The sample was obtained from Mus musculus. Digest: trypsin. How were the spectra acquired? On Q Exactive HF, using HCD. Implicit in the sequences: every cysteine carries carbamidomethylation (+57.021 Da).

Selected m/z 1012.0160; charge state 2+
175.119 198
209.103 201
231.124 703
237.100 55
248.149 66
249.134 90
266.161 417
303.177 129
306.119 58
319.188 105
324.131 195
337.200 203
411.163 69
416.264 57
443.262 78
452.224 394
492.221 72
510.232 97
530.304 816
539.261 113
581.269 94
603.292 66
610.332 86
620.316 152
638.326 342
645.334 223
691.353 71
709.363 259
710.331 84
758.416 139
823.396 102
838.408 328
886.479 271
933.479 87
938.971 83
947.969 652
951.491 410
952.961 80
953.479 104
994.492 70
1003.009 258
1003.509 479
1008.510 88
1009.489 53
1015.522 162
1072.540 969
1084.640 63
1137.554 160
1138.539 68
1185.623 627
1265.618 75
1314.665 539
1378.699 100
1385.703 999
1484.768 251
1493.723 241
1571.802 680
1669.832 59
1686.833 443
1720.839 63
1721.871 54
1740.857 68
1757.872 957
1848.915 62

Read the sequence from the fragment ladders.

The precursor's neutral mass is 2022.017 Da, given m/z 1012.0160 and charge 2+.

y ladder, starting at 19.018 for water plus a proton, read from the C-terminus:
y1 175.119: +156.101 = R
y2 303.177: +128.058 = Q
y3 416.264: +113.087 = L/I
y4 530.304: +114.040 = N
y5 645.334: +115.030 = D
y6 758.416: +113.082 = L/I
y7 886.479: +128.063 = Q
y8 1015.522: +129.043 = E
y9 1072.540: +57.018 = G
y10 1185.623: +113.083 = L/I
y11 1314.665: +129.042 = E
y12 1385.703: +71.038 = A
y13 1484.768: +99.065 = V
y14 1571.802: +87.034 = S
y15 1686.833: +115.031 = D
y16 1757.872: +71.039 = A
Remaining mass between the last y ion and MH+: 265.15 = maybe H + K; order not shown

Series: b; read from: N-terminus; start: a proton (1.007):
b2 266.161: +265.154 = maybe H + K; order not shown
b3 337.200: +71.039 = A
b4 452.224: +115.024 = D
b5 539.261: +87.037 = S
b6 638.326: +99.065 = V
b7 709.363: +71.037 = A
b8 838.408: +129.045 = E
b9 951.491: +113.083 = L/I
b10 1008.510: +57.019 = G
b11 1137.554: +129.044 = E
b12 1265.618: +128.064 = Q
b13 1378.699: +113.081 = L/I
b14 1493.723: +115.024 = D
b16 1720.839: +227.116 = maybe L/I + N, or Q + V; order not shown
b17 1848.915: +128.076 = Q
Step from the final b ion to the whole peptide (MH+ - H2O): 156.10 = R

So far the sequence reads [265.154 Da]ADSVAELGEQLDNLQR, with masses in place of the unread parts. L = Leu or Ile.

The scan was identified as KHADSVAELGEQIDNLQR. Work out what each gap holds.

265.154 = KH (calculated 265.154)
Its calculated mass is 2022.013 Da, and the precursor gives 2022.017.

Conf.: 99%
Peaks accounted for: 175.119 = y1, 209.103 = internal HA, 248.149 = b2-H2O, 249.134 = b2-NH3, 266.161 = b2, 303.177 = y2, 319.188 = b3-H2O, 324.131 = internal HAD, 337.200 = b3, 411.163 = internal HADS, 416.264 = y3, 452.224 = b4, 530.304 = y4, 539.261 = b5, 610.332 = a6, 620.316 = b6-H2O, 638.326 = b6, 645.334 = y5, 691.353 = b7-H2O, 709.363 = b7, 758.416 = y6, 838.408 = b8, 886.479 = y7, 933.479 = b9-H2O, 938.971 = y17-H2O++, 947.969 = y17++, 951.491 = b9, 1003.009 = prec-H2O++, 1003.509 = prec-NH3++, 1008.510 = b10, 1015.522 = y8, 1072.540 = y9, 1137.554 = b11, 1185.623 = y10, 1265.618 = b12, 1314.665 = y11, 1378.699 = b13, 1385.703 = y12, 1484.768 = y13, 1493.723 = b14, 1571.802 = y14, 1686.833 = y15, 1720.839 = b16, 1740.857 = y16-NH3, 1757.872 = y16, 1848.915 = b17